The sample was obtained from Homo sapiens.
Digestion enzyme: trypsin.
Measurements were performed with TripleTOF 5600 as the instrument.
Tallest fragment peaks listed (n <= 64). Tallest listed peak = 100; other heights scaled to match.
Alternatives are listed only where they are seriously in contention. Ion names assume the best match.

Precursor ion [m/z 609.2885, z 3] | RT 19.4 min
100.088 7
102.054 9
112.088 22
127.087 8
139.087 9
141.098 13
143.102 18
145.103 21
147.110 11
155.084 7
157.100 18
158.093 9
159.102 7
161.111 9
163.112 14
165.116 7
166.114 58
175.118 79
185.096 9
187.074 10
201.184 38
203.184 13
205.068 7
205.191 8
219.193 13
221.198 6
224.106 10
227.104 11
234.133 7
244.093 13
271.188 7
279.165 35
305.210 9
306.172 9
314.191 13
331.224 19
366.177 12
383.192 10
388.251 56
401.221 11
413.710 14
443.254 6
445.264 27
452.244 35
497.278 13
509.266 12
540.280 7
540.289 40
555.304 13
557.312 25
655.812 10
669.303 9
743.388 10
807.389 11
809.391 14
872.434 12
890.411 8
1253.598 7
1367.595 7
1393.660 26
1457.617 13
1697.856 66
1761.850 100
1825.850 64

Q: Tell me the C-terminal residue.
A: Arginine, R.

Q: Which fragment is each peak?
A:
m/z 175.118: y1+ +R
m/z 331.224: y2+ +R
m/z 166.114: y2++
m/z 557.312: y4+ +PE
m/z 279.165: y4++
m/z 890.411: y7+ +GM[+15.9949]E
m/z 452.244: b1+ +[+304.2054]-M[+15.9949]
m/z 509.266: b2+ +G
m/z 807.389: b6+
m/z 158.093: y1-NH3+
m/z 314.191: y2-NH3+
m/z 540.289: y4-NH3+
m/z 872.434: b7-CH4SO+
m/z 1825.850: precursor+
m/z 244.093: internal GGE
m/z 102.054: imm(E)
m/z 305.210: whole tag

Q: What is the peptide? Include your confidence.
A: [+304.2054]-M[+15.9949]GPSGGEGM[+15.9949]EPERR 99%